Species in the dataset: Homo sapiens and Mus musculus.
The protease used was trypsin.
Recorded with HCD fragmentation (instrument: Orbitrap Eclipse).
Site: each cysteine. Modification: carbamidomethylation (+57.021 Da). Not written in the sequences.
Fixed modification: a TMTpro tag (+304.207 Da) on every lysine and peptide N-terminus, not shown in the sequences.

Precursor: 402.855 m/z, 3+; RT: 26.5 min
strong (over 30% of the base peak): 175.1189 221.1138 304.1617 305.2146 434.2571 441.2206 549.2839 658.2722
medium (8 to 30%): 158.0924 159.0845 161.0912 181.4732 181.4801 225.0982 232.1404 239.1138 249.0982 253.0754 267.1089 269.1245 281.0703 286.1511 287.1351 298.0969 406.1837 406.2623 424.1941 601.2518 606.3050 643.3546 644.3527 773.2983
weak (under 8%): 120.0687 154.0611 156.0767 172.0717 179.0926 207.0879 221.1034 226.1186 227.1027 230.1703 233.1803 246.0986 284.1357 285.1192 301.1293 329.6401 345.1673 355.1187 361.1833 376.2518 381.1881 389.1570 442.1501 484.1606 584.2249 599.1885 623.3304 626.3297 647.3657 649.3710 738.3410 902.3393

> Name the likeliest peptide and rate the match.
EDGCHER (prob. 99%)

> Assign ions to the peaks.
175.1189 -> y1 | 304.1617 -> y2 | 434.2571 -> b1 | 441.2206 -> y3 | 305.2146 -> intact tag | 549.2839 -> b2 | 658.2722 -> y5 | 221.1138 -> y3^2 | 267.1089 -> int(HE) | 158.0924 -> y1-17 | 424.1941 -> y3-17 | 773.2983 -> y6 | 406.2623 -> a1 | 239.1138 -> int(HE-28) | 606.3050 -> b3 | 298.0969 -> int(CH) | 286.1511 -> y2-18 | 601.2518 -> y4 | 249.0982 -> int(HE-18) | 287.1351 -> y2-17 | 301.1293 -> y4^2 | 584.2249 -> y4-17 | 329.6401 -> y5^2 | 484.1606 -> int(GCHE) | 355.1187 -> int(GCH)

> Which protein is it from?
Myelin transcription factor 1-like protein (MYT1L, Q9UL68, Homo sapiens), residues 402 to 408; number of other genes with the same peptide: 1.